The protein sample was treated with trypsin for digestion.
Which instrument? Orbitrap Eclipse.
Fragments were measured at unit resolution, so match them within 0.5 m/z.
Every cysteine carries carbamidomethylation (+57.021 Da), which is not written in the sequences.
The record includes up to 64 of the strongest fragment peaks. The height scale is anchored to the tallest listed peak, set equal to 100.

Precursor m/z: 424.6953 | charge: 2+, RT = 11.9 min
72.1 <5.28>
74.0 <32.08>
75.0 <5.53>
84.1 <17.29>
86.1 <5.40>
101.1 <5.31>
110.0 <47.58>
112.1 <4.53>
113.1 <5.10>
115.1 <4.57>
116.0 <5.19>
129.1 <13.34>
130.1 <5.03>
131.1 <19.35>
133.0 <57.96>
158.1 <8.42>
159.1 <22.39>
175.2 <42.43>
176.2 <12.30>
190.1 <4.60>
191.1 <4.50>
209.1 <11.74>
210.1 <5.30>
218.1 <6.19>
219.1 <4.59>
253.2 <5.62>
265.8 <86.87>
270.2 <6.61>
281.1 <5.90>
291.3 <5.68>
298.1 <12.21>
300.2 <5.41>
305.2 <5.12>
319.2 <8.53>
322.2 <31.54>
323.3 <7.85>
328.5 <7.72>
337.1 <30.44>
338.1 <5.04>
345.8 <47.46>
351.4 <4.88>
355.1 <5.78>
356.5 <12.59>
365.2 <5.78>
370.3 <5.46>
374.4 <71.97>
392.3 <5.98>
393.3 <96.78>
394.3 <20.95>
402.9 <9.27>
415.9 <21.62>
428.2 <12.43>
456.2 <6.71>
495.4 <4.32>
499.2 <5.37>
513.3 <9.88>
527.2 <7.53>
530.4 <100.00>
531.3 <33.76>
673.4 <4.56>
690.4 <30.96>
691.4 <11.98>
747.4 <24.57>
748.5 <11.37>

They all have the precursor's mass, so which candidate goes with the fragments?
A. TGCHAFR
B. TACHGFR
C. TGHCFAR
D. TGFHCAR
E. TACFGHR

Choice A, TGCHAFR. For the b and y ions, the match counts are 14 for A, 6 for B, 9 for C, 7 for D and 4 for E.

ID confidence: 0.99
Fragment annotation: 74.0 is a1 | 110.0 is imm. H | 131.1 is a2 | 158.1 is y1-NH3 | 159.1 is b2 | 175.2 is y1 | 265.8 is y4^2 | 291.3 is a3 | 305.2 is y2-NH3 | 319.2 is b3 | 322.2 is y2 | 345.8 is y5^2 | 374.4 is y6^2 | 393.3 is y3 | 394.3 is y3 isotope | 415.9 is precursor-H2O^2 | 428.2 is a4 | 456.2 is b4 | 499.2 is a5 | 513.3 is y4-NH3 | 527.2 is b5 | 530.4 is y4 | 531.3 is y4 isotope | 673.4 is y5-NH3 | 690.4 is y5 | 691.4 is y5 isotope | 747.4 is y6 | 748.5 is y6 isotope